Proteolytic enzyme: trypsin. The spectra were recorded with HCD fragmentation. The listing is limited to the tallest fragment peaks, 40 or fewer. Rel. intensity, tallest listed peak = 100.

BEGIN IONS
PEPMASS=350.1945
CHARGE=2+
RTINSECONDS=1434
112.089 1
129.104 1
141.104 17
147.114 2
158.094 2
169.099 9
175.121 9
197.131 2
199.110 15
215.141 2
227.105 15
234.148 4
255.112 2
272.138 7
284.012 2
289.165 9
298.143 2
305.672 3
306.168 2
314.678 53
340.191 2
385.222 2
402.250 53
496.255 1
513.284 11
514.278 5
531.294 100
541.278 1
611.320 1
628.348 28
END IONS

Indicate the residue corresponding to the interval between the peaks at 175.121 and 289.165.
The distance between the peaks is 114.044, which fits the residue mass of asparagine (N), 114.043.

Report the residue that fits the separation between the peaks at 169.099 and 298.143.
The residue mass of glutamate (E) is 129.043, which matches the gap of 129.044.

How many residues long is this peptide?
It has 6 residues.

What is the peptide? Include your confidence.
  APEINR (prob. 0.98)

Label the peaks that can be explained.
* 112.089 = immonium R-NH3
* 141.104 = a2
* 158.094 = y1-NH3
* 169.099 = b2
* 175.121 = y1
* 199.110 = int(PE-CO)
* 227.105 = int(PE)
* 272.138 = y2-NH3
* 289.165 = y2
* 298.143 = b3
* 305.672 = y5-H2O 2+
* 306.168 = y5-NH3 2+
* 314.678 = y5 2+
* 340.191 = int(PEI)
* 385.222 = y3-NH3
* 402.250 = y3
* 513.284 = y4-H2O
* 531.294 = y4
* 611.320 = y5-NH3
* 628.348 = y5